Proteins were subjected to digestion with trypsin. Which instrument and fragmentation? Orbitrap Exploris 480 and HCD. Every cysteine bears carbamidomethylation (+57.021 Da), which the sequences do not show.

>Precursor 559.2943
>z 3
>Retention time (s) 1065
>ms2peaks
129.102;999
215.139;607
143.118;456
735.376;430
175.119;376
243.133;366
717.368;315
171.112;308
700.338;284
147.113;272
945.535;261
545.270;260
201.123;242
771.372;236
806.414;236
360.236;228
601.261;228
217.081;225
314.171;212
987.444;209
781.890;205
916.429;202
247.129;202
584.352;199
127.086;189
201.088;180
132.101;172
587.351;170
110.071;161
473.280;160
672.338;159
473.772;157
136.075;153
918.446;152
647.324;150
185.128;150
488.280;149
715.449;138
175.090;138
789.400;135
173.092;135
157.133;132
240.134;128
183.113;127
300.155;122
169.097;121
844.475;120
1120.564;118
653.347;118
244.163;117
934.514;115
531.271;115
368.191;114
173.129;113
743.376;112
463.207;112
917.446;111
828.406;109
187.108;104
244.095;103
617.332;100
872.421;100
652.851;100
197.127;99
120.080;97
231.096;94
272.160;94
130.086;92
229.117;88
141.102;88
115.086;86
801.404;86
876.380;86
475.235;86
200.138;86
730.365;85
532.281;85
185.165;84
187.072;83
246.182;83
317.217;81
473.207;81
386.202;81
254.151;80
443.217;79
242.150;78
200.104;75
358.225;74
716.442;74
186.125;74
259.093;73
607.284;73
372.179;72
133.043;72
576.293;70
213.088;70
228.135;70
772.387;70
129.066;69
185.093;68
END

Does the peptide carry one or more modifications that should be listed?
Yes - deamidation on N12.

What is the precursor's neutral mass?
First m/z − 1.00728, then × 3: 1674.861 Da.

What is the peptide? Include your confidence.
IEEALGEKAPYN(deam)GRK
P(correct): 95%
Also possible: n/a

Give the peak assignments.
129.102 -> y1-H2O, 130.086 -> y1-NH3, 136.075 -> Y immonium, 147.113 -> y1, 215.139 -> a2, 242.150 -> internal ALG, 243.133 -> b2, 300.155 -> internal LGE, 314.171 -> internal EAL, 360.236 -> y3, 368.191 -> y6++, 372.179 -> b3, 386.202 -> internal GEKA, 443.217 -> b4, 532.281 -> y9++, 617.332 -> y11++, 652.851 -> y12++, 653.347 -> y12++ M+1, 717.368 -> y13++, 735.376 -> y6, 781.890 -> y14++, 789.400 -> y7-NH3, 806.414 -> y7, 934.514 -> y8, 1120.564 -> y10

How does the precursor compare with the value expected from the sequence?
Calc. m/z 559.2932, error +2.0 ppm.

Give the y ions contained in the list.
y1, y3, y6, y7, y8, y9, y10, y11, y12, y13 and y14.

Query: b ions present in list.
b2, b3 and b4.